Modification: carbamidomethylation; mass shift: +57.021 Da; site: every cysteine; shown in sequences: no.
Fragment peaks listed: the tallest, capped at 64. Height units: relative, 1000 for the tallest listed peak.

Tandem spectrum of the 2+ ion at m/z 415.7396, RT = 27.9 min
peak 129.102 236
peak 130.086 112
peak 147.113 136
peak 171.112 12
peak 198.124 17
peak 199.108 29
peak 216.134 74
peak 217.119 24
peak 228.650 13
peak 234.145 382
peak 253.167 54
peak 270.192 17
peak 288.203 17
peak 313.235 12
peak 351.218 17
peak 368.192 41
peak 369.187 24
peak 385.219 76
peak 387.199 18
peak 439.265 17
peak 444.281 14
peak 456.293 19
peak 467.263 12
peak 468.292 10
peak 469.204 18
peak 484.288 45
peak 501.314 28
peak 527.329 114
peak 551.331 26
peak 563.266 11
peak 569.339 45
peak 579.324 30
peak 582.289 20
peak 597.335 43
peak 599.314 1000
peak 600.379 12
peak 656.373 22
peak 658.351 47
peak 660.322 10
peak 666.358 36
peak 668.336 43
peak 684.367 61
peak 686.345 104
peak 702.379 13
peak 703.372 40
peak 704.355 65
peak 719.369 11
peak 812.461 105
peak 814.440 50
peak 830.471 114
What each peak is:
mz,ion
147.113,y1 +K
234.145,y2 +S
444.281,y4 +PL
600.379,y5 +R
351.218,y6(2+) +T
387.199,b3 +ETR
597.335,b5 +PL
684.367,b6 +S
129.102,y1-H2O
130.086,y1-NH3
216.134,y2-H2O
217.119,y2-NH3
369.187,b3-H2O
579.324,b5-H2O
666.358,b6-H2O
569.339,a5
656.373,a6
830.471,precursor
468.292,internal-TRPL
Candidate: ETRPLSK
P(correct): 70%
Runners-up: ETRPISK 30%
These differ only by I and L, which have the same mass.
Observed mass: 829.465 Da

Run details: Protein digestion was performed with trypsin. Measured on Orbitrap Exploris 480.